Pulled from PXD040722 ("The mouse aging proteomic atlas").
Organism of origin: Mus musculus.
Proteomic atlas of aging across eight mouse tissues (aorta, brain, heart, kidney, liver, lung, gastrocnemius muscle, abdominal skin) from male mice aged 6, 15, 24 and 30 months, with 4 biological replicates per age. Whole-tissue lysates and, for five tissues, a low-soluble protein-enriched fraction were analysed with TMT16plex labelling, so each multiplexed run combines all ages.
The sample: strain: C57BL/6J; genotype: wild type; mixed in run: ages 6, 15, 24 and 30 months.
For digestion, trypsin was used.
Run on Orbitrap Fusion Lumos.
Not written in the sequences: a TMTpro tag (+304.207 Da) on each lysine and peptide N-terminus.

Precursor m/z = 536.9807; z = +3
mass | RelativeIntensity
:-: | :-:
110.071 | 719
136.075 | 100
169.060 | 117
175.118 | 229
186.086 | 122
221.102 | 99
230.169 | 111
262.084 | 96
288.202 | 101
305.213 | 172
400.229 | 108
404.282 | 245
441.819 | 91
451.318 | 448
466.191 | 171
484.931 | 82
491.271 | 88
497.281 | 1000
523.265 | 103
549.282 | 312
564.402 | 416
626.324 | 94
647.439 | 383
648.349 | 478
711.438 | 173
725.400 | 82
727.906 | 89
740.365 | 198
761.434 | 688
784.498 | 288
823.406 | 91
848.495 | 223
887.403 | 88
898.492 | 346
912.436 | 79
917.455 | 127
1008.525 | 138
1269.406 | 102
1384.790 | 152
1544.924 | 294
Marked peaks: 451.318 y1 +K | 564.402 y2 +L | 711.438 y3 +M[Oxidation] | 848.495 y4 +H | 549.282 b2 +ED | 648.349 b3 +V | 761.434 b4 +I | 898.492 b5 +H | 523.265 b6++ +M[Oxidation] | 647.439 y3-CH4SO | 784.498 y4-CH4SO | 110.071 immonium H | 305.213 tag ion
Best match: EDVIHM[Oxidation]LK
Reliability: 0.99
Also possible: nothing close
Chemical formula: C59[13C]14H123N13[15N]4O20S; Calculated monoisotopic mass: 1607.9202 Da; Bond coverage: 6 of 7; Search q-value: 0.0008; Protein: Filamin-A-interacting protein 1 (Filip1, Q9CS72); Taxon: Mus musculus; Measured neutral mass: 1607.920 Da